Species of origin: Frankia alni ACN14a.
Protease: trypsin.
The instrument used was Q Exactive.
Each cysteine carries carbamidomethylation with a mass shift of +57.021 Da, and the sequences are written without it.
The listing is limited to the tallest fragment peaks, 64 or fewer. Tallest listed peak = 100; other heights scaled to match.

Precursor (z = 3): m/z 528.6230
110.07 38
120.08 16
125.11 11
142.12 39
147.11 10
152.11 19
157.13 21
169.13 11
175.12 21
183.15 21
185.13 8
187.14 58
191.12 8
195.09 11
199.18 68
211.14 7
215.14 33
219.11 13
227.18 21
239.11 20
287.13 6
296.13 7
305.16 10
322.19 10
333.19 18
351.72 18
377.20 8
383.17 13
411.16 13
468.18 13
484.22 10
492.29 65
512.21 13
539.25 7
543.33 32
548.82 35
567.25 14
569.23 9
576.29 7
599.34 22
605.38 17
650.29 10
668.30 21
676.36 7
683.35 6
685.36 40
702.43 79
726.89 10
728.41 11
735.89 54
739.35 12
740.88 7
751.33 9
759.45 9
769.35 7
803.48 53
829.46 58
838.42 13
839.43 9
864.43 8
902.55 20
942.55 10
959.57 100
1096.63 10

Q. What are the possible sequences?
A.
1) LTGDTHGVTPIGIFR, confident, 99%

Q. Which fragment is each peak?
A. 110.07 [imm. H]; 120.08 [imm. F]; 175.12 [y1]; 183.15 [internal PI-28]; 187.14 [a2]; 195.09 [internal HG]; 211.14 [internal PI]; 215.14 [b2]; 239.11 [internal TH]; 296.13 [internal THG]; 305.16 [y2-17]; 322.19 [y2]; 351.72 [y6^2+]; 411.16 [internal GDTH]; 492.29 [y4]; 548.82 [y10^2+]; 599.34 [y11^2+]; 605.38 [y5]; 676.36 [y13-18^2+]; 685.36 [y13^2+]; 702.43 [y6]; 726.89 [y14-18^2+]; 735.89 [y14^2+]; 803.48 [y7]; 864.43 [b9-18]; 902.55 [y8]; 942.55 [y9-17]; 959.57 [y9]; 1096.63 [y10]

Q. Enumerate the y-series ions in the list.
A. y1, y2, y4, y5, y6, y7, y8, y9, y10, y11, y13 and y14.

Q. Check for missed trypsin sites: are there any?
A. None present.

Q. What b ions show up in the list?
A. b2.